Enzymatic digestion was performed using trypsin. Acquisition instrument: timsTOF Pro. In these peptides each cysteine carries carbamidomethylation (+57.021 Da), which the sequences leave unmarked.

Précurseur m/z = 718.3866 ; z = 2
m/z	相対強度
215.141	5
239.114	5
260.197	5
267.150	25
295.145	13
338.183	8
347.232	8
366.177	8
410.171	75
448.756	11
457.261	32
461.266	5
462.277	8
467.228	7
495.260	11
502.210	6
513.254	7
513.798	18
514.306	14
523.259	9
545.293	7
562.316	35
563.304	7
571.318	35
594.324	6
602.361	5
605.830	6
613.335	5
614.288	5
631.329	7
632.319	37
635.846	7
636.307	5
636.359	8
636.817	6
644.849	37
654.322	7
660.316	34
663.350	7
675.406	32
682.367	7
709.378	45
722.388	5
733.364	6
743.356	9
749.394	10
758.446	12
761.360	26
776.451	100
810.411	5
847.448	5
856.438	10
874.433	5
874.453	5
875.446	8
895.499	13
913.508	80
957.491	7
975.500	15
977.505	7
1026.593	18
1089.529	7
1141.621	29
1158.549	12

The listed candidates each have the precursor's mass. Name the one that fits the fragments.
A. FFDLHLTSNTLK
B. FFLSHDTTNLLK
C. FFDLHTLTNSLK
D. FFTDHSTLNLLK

C; FFDLHTLTNSLK. b and y ions with a match: 15 for A, 7 for B, 21 for C and 5 for D.

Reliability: secure
Annotated peaks:
mz,ion
215.141,int(TL)
239.114,int(HT)
260.197,y2
267.150,a2
295.145,b2
347.232,y3
366.177,int(DLH)
410.171,b3
457.261,y8^2+
461.266,y4
467.228,int(DLHT)
495.260,a4
513.798,y9^2+
523.259,b4
545.293,y5-17
562.316,y5
571.318,y10^2+
632.319,a5
635.846,y11-18^2+
636.817,b11-17^2+
644.849,y11^2+
660.316,b5
675.406,y6
709.378,parent-18^2+
733.364,a6
743.356,b6-18
758.446,y7-18
761.360,b6
776.451,y7
856.438,b7-18
874.453,b7
895.499,y8-18
913.508,y8
957.491,b8-18
975.500,b8
1026.593,y9
1089.529,b9
1141.621,y10
1158.549,b10-18